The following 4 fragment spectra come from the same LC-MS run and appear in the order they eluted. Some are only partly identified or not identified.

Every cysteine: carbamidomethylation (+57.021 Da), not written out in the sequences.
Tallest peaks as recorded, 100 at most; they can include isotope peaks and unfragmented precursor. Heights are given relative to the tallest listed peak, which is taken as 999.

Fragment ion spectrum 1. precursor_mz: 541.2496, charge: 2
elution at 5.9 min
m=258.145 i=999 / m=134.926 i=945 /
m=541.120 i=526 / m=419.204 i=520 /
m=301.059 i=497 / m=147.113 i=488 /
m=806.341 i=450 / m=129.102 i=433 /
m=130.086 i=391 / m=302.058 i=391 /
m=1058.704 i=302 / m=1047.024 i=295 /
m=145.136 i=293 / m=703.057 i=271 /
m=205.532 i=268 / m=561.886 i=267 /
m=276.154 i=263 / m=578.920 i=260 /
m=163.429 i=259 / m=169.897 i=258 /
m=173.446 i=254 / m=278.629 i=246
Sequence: no confident match

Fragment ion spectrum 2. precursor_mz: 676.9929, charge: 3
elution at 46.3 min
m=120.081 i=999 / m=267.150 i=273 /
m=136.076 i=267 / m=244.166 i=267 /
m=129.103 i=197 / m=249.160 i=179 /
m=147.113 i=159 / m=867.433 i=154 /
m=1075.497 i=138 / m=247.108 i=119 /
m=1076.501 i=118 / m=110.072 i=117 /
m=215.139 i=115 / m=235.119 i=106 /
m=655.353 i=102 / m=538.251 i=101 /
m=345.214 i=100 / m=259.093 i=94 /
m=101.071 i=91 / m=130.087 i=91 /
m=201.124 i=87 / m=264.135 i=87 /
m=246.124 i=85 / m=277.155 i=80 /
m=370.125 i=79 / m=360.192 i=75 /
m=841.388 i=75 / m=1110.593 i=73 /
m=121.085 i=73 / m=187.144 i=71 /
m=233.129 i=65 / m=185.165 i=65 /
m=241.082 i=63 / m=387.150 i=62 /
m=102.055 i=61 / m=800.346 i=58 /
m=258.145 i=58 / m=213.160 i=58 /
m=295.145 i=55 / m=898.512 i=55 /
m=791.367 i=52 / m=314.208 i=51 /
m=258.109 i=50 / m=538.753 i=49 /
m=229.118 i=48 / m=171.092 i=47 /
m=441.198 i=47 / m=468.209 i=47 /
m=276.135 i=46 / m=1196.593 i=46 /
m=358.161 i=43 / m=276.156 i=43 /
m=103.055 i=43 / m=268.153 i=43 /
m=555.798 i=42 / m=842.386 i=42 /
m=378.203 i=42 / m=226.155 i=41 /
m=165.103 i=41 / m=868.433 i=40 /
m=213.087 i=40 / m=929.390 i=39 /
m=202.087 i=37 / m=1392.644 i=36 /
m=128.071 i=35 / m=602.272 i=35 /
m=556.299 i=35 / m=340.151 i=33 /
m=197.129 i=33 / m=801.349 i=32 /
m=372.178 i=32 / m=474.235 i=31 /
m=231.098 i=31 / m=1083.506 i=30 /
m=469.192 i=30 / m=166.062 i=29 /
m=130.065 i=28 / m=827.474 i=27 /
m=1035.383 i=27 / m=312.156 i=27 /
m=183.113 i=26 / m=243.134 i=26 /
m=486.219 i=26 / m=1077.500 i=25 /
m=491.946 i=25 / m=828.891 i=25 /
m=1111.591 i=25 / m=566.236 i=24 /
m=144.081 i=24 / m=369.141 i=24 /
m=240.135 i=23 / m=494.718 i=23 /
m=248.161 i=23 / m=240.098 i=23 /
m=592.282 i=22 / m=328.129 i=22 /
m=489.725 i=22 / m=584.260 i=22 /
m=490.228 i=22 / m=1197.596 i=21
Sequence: none found

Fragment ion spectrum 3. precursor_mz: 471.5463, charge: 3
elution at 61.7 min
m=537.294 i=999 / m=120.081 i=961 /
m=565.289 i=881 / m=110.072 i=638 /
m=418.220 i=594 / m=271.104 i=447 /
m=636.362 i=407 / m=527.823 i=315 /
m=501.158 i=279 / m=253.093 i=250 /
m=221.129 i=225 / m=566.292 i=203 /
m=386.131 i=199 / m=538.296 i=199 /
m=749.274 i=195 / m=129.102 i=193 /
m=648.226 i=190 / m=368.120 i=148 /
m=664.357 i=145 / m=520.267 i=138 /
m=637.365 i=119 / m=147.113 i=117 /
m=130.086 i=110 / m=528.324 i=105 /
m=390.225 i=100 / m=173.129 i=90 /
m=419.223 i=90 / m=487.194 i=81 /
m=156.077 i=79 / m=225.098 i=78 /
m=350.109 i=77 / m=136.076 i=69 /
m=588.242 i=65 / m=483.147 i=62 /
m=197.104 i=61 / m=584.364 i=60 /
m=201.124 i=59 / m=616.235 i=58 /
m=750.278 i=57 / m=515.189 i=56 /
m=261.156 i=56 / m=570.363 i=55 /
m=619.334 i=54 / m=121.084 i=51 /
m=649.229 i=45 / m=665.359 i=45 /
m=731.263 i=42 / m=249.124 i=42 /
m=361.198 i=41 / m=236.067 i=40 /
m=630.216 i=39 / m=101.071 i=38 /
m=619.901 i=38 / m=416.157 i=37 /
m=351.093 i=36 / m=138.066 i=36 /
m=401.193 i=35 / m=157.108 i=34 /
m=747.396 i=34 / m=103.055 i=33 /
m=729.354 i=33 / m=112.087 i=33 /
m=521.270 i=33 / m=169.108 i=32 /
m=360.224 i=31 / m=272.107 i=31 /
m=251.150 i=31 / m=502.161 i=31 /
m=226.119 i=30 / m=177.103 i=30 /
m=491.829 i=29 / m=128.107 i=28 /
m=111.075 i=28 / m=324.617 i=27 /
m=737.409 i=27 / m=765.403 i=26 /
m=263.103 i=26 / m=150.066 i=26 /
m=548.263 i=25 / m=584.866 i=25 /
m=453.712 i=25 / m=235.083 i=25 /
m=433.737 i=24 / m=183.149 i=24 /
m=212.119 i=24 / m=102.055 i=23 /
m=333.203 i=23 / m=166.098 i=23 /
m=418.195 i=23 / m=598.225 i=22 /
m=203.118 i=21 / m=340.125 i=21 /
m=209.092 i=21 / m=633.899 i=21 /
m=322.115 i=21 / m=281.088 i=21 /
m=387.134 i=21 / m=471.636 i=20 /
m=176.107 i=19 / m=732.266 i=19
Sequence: unknown

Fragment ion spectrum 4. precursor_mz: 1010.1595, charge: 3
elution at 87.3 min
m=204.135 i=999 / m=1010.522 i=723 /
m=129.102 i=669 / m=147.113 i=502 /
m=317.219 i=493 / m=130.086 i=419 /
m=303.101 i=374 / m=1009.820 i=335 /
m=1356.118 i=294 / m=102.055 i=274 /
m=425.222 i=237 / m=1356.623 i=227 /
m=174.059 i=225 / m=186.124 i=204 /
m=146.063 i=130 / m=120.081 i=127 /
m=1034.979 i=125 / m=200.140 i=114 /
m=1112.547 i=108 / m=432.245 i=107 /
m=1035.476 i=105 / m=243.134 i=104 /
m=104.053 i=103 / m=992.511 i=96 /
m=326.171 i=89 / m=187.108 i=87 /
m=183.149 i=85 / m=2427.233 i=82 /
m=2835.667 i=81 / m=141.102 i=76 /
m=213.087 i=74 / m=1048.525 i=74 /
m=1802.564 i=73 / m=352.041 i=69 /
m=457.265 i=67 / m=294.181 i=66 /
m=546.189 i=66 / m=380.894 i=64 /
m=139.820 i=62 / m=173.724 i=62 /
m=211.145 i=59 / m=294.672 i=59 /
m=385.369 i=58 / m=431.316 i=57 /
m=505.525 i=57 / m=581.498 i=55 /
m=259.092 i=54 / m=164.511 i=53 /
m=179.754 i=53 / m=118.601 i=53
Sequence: no confident match

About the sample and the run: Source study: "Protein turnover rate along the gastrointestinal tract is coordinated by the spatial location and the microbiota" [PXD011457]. Source organism: Mus musculus. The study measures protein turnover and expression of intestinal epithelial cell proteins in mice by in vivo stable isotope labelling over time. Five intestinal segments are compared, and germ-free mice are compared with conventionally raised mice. Experimental condition: fraction: SAX fraction pH 3. The proteins were cleaved with trypsin. Fragmentation used: HCD.